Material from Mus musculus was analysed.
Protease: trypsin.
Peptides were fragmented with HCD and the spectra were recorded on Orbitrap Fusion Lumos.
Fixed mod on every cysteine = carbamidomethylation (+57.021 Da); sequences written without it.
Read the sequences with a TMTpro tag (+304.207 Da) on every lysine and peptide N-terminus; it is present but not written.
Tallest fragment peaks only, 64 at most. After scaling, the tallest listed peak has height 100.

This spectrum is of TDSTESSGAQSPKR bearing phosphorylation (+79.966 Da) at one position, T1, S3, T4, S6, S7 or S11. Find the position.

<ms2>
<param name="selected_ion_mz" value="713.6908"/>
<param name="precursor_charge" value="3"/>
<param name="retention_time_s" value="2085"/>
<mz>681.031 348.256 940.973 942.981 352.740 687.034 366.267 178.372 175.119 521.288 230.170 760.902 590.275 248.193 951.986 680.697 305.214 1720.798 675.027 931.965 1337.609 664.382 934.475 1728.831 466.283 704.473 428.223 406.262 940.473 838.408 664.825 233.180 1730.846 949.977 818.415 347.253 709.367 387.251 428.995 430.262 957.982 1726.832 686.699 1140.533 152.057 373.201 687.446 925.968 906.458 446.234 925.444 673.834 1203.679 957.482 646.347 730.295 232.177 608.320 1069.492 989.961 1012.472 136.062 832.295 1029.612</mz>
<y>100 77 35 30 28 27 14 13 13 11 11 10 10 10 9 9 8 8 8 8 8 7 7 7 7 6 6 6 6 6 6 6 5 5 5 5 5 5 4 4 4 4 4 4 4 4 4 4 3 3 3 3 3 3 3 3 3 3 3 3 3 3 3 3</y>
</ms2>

Localized to S11: TDSTESSGAQS(+79.97)PKR. The evidence from b7 at 1012.472, b8 at 1069.492 and b9 at 1140.533 fits S11 and not S7. Putting the modification on S11 matches b6 at 925.444, b8 at 1069.492 and b9 at 1140.533; putting it on S6 does not. There is a fit between b4 at 709.367, b5 at 838.408 and b9 at 1140.533 and S11, and none between b4 at 709.367, b5 at 838.408 and b9 at 1140.533 and T4.

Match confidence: firm
Ions assigned: y1 (175.119), tag ion (305.214), y3++ (352.740), y4-H3PO4++ (387.251), b1 (406.262), b2 (521.288), b3 (608.320), precursor-H3PO4+++ (681.031), y3-NH3 (687.446), y3 (704.473), b4 (709.367), y12-H3PO4++ (760.902), y13-H3PO4++ (818.415), b5 (838.408), b6 (925.444), b7 (1012.472), y7-H3PO4 (1029.612), b8 (1069.492), b9 (1140.533), y9-H3PO4 (1203.679), b11-H3PO4 (1337.609)